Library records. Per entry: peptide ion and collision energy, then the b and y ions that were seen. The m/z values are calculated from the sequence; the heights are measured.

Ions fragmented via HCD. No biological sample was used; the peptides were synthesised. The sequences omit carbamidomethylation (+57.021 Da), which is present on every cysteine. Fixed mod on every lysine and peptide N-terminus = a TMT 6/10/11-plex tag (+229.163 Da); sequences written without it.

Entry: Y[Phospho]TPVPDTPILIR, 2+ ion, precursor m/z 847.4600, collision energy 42
175.1190 65 y1
288.2030 13 y2
401.2871 14 y3
473.1999 76 b1
514.3712 3 y4
574.2476 52 b2
611.4239 28 y5
671.3003 8 b3
712.4716 100 y6
770.3687 83 b4
827.4985 3 y7
924.5513 40 y8
982.4484 16 b6
1023.6197 3 y9
1083.4961 4 b7
1120.6725 23 y10
1221.7201 6 y11

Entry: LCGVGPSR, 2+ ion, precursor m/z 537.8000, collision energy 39
175.1190 100 y1
262.1510 2 y2
343.2543 38 b1
359.2037 11 y3
416.2252 18 y4
503.2849 24 b2
515.2936 9 y5
560.3064 59 b3
572.3151 22 y6
659.3748 56 b4
716.3962 76 b5
732.3458 53 y7
900.4811 22 b7

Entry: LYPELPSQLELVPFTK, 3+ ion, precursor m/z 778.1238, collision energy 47
343.2543 50 b1
376.2757 40 y1
477.3234 37 y2
506.3176 72 b2
603.3704 3 b3
624.3918 21 y3
721.4446 64 y4
732.4130 100 b4
820.5130 4 y5
845.4970 80 b5
1029.5818 5 b7
1157.6404 6 b8
1270.7245 2 b9

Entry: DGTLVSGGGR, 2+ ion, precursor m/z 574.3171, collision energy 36
175.1190 44 y1
345.1971 45 b1
346.1833 6 y4
433.2154 15 y5
503.2663 30 b3
532.2838 17 y6
616.3503 77 b4
645.3679 15 y7
715.4188 55 b5
746.4155 9 y8
802.4508 24 b6
803.4370 100 y9
859.4723 7 b7
916.4937 16 b8
973.5152 22 b9